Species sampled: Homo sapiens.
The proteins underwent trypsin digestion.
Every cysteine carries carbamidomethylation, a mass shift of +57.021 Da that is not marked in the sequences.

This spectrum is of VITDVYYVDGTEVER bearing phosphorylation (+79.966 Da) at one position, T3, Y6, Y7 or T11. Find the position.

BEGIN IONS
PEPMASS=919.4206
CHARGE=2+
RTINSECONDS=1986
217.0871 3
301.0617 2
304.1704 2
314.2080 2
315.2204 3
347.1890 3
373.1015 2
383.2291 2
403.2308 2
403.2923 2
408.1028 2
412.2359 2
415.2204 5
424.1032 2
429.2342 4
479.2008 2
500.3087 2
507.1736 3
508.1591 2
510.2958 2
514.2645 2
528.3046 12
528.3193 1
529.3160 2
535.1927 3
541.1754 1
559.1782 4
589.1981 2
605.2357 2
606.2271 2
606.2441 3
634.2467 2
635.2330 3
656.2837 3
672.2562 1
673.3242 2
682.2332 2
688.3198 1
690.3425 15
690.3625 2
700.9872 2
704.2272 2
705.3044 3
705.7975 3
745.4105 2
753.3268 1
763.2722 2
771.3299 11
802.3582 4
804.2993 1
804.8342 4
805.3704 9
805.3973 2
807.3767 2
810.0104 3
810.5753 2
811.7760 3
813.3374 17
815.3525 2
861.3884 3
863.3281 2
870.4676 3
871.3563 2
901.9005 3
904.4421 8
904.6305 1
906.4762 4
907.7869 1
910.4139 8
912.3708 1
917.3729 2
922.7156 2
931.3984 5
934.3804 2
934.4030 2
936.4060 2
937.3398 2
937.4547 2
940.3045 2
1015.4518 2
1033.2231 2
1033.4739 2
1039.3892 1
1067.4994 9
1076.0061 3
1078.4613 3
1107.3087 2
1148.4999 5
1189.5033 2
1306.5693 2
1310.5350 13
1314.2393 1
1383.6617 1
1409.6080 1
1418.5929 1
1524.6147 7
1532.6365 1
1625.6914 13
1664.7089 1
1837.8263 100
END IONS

The fragment evidence, b6 at 771.3299 and y9 at 1067.4994, agrees with Y6 but not with Y7. b5 at 528.3046, y10 at 1310.5350 and y12 at 1524.6147 will fit Y6 but will not fit T3. Compatible with y6 at 690.3425, b6 at 771.3299 and y7 at 805.3704: Y6. Not compatible: T11. Assigned site Y6: VITDVY(+79.97)YVDGTEVER.

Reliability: confident
Peaks accounted for:
403.2308 → y3
690.3425 → y6
805.3704 → y7
904.4421 → y8
1067.4994 → y9
1310.5350 → y10
1409.6080 → y11
705.3044 → y11^2
1524.6147 → y12
1625.6914 → y13
813.3374 → y13^2
314.2080 → b3
429.2342 → b4
528.3046 → b5
771.3299 → b6
934.4030 → b7
1033.4739 → b8
1148.4999 → b9
1306.5693 → b11
514.2645 → y4-H2O
673.3242 → y6-NH3
804.8342 → y13-NH3^2
510.2958 → b5-H2O
753.3268 → b6-H2O
1015.4518 → b8-H2O
500.3087 → a5
910.4139 → precursor-H2O^2
1837.8263 → precursor
559.1782 → internal TDVY(+79.97)
605.2357 → internal VY(+79.97)YV